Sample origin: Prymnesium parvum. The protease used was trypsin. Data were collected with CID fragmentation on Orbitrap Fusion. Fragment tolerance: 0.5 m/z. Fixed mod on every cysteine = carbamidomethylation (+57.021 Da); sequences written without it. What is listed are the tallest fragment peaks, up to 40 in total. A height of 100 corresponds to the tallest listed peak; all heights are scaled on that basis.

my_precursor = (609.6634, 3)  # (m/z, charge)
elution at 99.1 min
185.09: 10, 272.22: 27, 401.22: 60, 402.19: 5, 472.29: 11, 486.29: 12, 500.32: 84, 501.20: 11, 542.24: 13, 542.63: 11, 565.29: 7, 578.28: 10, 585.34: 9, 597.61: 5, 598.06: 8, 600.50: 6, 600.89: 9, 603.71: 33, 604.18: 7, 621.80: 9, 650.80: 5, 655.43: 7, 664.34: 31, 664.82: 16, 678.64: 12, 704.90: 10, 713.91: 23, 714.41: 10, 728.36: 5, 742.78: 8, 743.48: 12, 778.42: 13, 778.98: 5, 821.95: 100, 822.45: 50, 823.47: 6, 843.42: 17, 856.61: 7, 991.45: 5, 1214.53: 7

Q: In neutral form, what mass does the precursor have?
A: First m/z − 1.00728, then × 3: 1825.968 Da.

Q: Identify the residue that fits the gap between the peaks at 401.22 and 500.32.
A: The residue mass of valine (V) is 99.07, which matches the gap of 99.10.

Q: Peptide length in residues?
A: 17 residues.

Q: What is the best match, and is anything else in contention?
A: ALSAELSALKDDLVEPR, secure, 99%

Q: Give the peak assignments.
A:
  401.22 y3
  500.32 y4
  728.36 y6
  843.42 y7
  486.29 y8++
  578.28 y10++
  621.80 y11++
  678.64 y12++
  742.78 y13++
  821.95 y15++
  185.09 b2
  472.29 b5
  585.34 b6
  856.61 b9
  1214.53 b12
  664.34 b13++
  713.91 b14++
  704.90 b14-H2O++
  272.22 y2 or b3
  778.42 y14++ or b15++
  603.71 parent-H2O+++
  402.19 y3 iso1
  501.20 y4 iso1